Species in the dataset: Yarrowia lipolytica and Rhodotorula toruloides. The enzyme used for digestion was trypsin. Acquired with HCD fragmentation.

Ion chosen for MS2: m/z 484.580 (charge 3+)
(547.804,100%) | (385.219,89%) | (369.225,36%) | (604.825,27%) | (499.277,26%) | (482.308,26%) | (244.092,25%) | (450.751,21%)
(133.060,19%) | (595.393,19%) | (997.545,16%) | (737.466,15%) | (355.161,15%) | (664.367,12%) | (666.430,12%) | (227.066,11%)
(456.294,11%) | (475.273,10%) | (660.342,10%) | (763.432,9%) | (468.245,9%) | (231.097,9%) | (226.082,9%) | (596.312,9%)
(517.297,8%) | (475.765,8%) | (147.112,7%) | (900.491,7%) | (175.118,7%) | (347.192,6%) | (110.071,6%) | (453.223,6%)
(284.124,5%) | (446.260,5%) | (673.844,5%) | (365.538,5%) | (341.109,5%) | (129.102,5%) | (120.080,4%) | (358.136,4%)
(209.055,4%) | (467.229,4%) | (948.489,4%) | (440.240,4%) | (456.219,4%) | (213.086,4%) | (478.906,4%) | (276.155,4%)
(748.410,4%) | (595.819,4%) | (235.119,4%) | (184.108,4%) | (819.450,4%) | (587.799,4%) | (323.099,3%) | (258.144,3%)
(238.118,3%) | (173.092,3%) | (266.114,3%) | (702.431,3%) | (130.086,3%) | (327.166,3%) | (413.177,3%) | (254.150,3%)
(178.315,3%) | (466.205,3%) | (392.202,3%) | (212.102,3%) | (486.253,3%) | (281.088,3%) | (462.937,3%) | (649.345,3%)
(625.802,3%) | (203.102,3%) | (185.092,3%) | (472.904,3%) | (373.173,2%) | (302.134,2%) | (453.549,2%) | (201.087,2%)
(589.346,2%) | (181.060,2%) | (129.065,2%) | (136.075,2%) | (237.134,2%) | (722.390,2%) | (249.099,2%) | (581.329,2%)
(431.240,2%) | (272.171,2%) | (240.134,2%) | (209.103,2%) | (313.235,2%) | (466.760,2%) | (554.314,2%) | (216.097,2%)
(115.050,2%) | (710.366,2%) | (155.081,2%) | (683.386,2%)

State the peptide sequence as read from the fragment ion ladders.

The precursor, m/z 484.580 with charge state 3+, has neutral mass 1450.718 Da.

y series, reading in from the C-terminus, initial value water plus a proton (19.018):
y1 147.112: +128.094 = K
y2 276.155: +129.043 = E
y3 347.192: +71.037 = A
y4 446.260: +99.068 = V
y5 517.297: +71.037 = A
y6 664.367: +147.070 = F
y7 763.432: +99.065 = V
y8 900.491: +137.059 = H
y9 997.545: +97.054 = P
Whole peptide (MH+) minus the last y ion: 454.18 = a gap of unknown composition

b ladder, read from the N-terminal end, beginning with a proton (1.007):
b2 244.092: +243.085 = a gap (could be D + Q, or E + N, or G + W, in either order)
b3 358.136: +114.044 = N

From b 358.136, y 997.545 and the neutral mass: 97.05 = P

Together the steps give (243.085 Da)NPPHVFAVAEK, with each open stretch written as its mass.

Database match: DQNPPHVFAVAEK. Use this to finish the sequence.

243.085: DQ, 243.086 by calculation
The whole peptide comes to 1450.720 Da, against 1450.718 measured.

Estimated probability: 99%
Fragment ions: {"147.11": "y(1)", "276.16": "y(2)", "347.19": "y(3)", "446.26": "y(4)", "517.30": "y(5)", "664.37": "y(6)", "763.43": "y(7)", "900.49": "y(8)", "450.75": "y(8)++", "997.55": "y(9)", "499.28": "y(9)++", "547.80": "y(10)++", "365.54": "y(10)+++", "604.83": "y(11)++", "244.09": "b(2)", "358.14": "b(3)", "129.10": "y(1)-H2O", "130.09": "y(1)-NH3", "258.14": "y(2)-H2O", "595.82": "y(11)-H2O++", "596.31": "y(11)-NH3++", "660.34": "y(12)-NH3++", "226.08": "b(2)-H2O", "227.07": "b(2)-NH3", "341.11": "b(3)-NH3", "216.10": "a(2)", "478.91": "prec-NH3+++", "173.09": "AE-CO internal", "184.11": "NP-CO internal", "201.09": "AE internal", "212.10": "NP internal", "235.12": "PH internal", "237.13": "HV internal", "431.24": "PPHV internal", "649.35": "PPHVFA internal", "110.07": "imm(H)", "120.08": "imm(F)"}